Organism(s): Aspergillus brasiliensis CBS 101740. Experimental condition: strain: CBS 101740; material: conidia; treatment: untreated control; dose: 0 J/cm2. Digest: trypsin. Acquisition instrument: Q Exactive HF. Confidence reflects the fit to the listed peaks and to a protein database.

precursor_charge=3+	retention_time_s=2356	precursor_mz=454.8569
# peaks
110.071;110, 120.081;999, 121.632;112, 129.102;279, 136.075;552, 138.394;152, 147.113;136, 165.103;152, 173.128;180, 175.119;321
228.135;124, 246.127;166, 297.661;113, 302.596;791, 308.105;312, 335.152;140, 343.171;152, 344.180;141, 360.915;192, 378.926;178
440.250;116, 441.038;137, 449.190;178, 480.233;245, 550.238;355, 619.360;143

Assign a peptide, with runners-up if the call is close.
FC[Carbamidomethyl]INYDTNC[Carbamidomethyl]R (almost certain, 99%)

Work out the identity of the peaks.
175.12 y1
335.15 y2
449.19 y3
550.24 y4
308.11 b2
228.14 int(IN)
120.08 Imm-F
136.08 Imm-Y